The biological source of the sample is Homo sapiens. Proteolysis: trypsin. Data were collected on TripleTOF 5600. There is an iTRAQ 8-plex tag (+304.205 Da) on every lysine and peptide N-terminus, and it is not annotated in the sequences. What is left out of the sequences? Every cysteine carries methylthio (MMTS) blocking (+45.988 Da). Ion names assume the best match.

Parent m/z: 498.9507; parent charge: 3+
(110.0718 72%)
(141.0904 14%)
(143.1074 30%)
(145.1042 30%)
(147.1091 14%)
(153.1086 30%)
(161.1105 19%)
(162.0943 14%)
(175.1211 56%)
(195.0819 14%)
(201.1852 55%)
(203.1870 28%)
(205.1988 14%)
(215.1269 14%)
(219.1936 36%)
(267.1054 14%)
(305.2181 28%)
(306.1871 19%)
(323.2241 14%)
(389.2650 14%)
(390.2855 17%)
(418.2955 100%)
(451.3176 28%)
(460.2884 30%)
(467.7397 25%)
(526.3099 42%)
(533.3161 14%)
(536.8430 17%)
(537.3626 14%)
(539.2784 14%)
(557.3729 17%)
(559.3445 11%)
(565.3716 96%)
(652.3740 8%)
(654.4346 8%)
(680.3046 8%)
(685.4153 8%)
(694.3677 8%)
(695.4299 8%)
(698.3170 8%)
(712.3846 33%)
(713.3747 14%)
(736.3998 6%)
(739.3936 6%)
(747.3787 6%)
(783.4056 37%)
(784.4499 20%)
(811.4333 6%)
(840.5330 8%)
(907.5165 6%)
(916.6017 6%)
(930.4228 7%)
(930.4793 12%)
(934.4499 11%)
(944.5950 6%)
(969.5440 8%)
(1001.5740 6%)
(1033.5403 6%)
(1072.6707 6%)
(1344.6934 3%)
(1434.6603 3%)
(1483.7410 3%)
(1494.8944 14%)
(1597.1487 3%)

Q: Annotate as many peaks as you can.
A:
y1 +R	175.12
y4 +HTI	526.31
y6 +GE	712.38
y7 +A	783.41
y8 +F	930.48
y9(2+) +F	539.28
b1 +L	418.30
b2 +F	565.37
b6	969.54
y6-H2O	694.37
a2	537.36
immonium H	110.07

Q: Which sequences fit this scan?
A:
* LFFAGEHTIR	confident, 99%